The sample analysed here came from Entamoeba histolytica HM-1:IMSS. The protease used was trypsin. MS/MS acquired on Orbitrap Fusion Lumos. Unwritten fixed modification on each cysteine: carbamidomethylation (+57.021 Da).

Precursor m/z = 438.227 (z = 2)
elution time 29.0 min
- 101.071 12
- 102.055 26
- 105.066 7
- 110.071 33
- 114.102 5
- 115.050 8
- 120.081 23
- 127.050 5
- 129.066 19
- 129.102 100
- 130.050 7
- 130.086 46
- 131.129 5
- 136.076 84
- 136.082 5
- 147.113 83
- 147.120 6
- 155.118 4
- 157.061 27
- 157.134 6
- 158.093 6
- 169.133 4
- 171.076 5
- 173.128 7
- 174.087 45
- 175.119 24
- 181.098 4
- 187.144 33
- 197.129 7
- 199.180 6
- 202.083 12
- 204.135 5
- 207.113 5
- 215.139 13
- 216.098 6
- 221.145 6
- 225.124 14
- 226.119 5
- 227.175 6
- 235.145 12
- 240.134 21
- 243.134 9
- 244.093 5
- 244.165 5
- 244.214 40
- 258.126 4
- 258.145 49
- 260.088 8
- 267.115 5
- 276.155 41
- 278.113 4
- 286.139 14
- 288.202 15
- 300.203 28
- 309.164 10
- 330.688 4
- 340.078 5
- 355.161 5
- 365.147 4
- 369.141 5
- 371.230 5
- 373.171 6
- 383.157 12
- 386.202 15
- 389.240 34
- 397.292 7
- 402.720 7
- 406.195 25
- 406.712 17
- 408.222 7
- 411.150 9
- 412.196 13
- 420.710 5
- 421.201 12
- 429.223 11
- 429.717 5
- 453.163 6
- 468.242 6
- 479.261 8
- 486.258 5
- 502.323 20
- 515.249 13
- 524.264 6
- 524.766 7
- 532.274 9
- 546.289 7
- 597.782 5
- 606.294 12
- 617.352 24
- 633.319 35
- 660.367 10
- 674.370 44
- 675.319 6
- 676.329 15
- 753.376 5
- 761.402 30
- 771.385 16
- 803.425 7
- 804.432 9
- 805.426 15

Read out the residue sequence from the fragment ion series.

For precursor m/z 438.227 and charge 2+: neutral mass 874.439 Da.

y series, reading in from the C-terminus, initial value water plus a proton (19.018):
y1 147.113: +128.095 = K
y2 276.155: +129.042 = E
y3 389.240: +113.085 = L/I
y4 502.323: +113.083 = L/I
y5 617.352: +115.029 = D
y6 674.370: +57.018 = G
y7 761.402: +87.032 = S
The whole peptide (MH+) lies 114.04 above the last y ion, matching N

Sequence matched: NSGDLIEK (theoretical mass 874.440 Da). Telling L from I takes more than these masses.

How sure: 0.99
Assignments: immonium E = 102.055 | y1-H2O = 129.102 | y1-NH3 = 130.086 | y1 = 147.113 | a2 = 174.087 | b2 = 202.083 | y2-H2O = 258.145 | int. SGD = 260.088 | y2 = 276.155 | int. GDL = 286.139 | y3-H2O = 371.230 | int. SGDL = 373.171 | y3 = 389.240 | prec-H2O^2+ = 429.223 | prec-NH3^2+ = 429.717 | y4 = 502.323 | y5 = 617.352 | y6 = 674.370 | y7 = 761.402